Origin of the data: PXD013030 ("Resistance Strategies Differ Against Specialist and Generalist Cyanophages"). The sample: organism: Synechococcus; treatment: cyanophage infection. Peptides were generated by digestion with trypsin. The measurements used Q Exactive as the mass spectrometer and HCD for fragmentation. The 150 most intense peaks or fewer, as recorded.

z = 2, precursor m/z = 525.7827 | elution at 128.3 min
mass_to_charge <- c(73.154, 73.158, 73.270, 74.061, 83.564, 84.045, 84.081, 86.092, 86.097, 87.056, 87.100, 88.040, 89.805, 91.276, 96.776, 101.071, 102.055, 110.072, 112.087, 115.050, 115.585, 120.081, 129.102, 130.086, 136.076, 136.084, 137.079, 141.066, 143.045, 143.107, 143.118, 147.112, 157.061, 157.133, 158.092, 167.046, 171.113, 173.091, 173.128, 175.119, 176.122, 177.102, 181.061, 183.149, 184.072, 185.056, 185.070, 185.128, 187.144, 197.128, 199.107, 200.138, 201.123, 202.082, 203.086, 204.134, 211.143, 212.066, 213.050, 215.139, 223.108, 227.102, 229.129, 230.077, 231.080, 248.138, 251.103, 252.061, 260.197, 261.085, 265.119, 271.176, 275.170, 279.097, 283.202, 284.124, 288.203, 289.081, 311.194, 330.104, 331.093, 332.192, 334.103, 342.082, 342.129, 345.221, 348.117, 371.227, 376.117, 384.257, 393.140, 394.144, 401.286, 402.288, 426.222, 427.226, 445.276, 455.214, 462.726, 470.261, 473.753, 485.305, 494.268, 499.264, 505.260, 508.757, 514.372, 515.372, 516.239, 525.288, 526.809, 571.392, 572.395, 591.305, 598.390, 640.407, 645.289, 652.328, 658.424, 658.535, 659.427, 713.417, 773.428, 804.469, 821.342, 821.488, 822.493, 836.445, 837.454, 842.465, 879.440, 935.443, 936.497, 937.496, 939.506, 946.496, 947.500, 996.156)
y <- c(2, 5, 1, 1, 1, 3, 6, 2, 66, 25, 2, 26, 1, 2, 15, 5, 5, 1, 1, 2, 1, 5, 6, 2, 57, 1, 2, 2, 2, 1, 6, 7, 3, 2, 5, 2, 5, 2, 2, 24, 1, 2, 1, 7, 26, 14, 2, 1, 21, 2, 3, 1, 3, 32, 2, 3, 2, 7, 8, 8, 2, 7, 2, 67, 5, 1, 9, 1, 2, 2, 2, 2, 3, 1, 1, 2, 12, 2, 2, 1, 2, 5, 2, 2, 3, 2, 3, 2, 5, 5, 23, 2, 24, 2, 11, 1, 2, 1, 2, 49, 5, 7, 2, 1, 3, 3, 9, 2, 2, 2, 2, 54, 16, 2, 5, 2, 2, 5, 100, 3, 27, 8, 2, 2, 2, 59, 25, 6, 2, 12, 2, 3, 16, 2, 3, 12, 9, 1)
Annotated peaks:
86.10 → imm(L/I)
87.06 → a1
87.10 → imm(L/I) iso1
88.04 → imm(D)
112.09 → imm(R-NH3)
136.08 → imm(Y)
137.08 → imm(Y) iso1
143.12 → GI-CO internal
158.09 → y1-NH3
171.11 → GI internal
175.12 → y1
176.12 → y1 iso1
202.08 → a2
203.09 → a2 iso1
212.07 → b2-H2O
213.05 → b2-NH3
223.11 → YS-CO internal
230.08 → b2
231.08 → b2 iso1
251.10 → YS internal
271.18 → y2-NH3
279.10 → DY internal
288.20 → y2
371.23 → SGIL internal
376.12 → b3-NH3
384.26 → y3-NH3
393.14 → b3
394.14 → b3 iso1
401.29 → y3
402.29 → y3 iso1
514.37 → y4
515.37 → y4 iso1
571.39 → y5
572.40 → y5 iso1
640.41 → y6-H2O
658.42 → y6
659.43 → y6 iso1
821.49 → y7
822.49 → y7 iso1
Match: NDYSGILIR (confidence 0.99)
PTMs: none | Calculated monoisotopic mass: 1049.5506 Da | Error: +0.3 ppm | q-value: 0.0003 | Observed mass: 1049.551 Da | Stretches of unproven order: N1-D2